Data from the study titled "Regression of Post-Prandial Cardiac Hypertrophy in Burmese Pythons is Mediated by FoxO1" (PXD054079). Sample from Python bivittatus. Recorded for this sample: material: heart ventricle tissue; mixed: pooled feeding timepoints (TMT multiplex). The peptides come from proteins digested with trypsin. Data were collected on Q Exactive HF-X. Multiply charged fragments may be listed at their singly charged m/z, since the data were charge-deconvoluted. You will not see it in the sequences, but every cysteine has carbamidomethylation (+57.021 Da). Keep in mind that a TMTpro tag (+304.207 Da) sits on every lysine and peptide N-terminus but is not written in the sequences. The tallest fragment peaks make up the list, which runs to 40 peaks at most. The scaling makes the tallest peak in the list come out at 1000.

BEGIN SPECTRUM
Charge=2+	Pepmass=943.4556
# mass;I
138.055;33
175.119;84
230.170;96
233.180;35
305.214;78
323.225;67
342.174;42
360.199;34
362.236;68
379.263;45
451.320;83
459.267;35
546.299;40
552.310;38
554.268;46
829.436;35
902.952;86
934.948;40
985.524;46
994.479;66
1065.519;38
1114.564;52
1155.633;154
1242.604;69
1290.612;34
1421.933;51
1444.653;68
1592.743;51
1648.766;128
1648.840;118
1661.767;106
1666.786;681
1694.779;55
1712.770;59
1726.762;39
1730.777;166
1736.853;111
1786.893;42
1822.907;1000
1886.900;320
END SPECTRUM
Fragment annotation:
175.12 → y1
360.20 → y3
459.27 → y4
546.30 → y5
362.24 → b1
994.48 → b6
1065.52 → b7
1242.60 → y12-CH4SO
1694.78 → b13-NH3
552.31 → a2
934.95 → precursor-NH3 2+
305.21 → whole tag
Possible sequences:
- GW[+31.9898]EEGVAQM[+15.9949]SVGQR (35%)
- other (65%)